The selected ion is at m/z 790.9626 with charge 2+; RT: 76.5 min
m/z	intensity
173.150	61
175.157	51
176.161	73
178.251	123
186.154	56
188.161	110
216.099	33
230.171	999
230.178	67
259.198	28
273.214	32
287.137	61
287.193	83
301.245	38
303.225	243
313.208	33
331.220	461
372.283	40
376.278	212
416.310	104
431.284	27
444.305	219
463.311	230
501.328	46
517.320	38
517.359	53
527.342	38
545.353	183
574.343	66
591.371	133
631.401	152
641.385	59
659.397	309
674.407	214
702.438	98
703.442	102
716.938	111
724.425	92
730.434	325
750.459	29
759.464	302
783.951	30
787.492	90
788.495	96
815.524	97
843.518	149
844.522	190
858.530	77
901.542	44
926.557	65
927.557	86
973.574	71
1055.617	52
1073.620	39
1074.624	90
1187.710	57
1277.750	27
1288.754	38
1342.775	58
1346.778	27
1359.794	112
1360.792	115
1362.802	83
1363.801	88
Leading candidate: (tmt)-TLTNALM(ox)QSK(tmt) (0.99)
Mods: a TMT 6/10/11-plex tag on the N-terminus, oxidation on M7 and a TMT 6/10/11-plex tag on K10
Elemental formula: C62[13C]8H123N15[15N]2O21S
Calculated mass: 1579.9009 Da
Share of listed intensity explained: 62%
Bonds covered: 9 of 9
Organism: Desulfitobacterium hafniense
Residues the ladder does not order: none
Marked peaks:
mz,ion
230.171,cleaved tag
287.137,TNA internal
303.225,a(1)
331.220,b(1)
376.278,y(1)
416.310,a(2)
444.305,b(2)
463.311,y(2)
517.359,a(3)
527.342,b(3)-H2O
545.353,b(3)
574.343,y(3)-NH3
591.371,y(3)
631.401,a(4)
641.385,b(4)-H2O
659.397,b(4)
674.407,y(4)-CH4SO
702.438,a(5)
730.434,b(5)
787.492,y(5)-CH4SO
815.524,a(6)
843.518,b(6)
858.530,y(6)-CH4SO
926.557,b(7)-CH4SO
1073.620,y(8)-CH4SO

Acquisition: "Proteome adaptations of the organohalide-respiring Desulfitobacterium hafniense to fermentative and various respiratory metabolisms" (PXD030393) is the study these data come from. The sample was sourced from Desulfitobacterium hafniense DCB-2. Sample conditions: strain: DCB-2; material: cells; extract: OFF-Gel peptide fraction; fraction: 12. Digest: trypsin. Tandem mass spectra were obtained on Orbitrap Fusion Lumos by means of HCD fragmentation.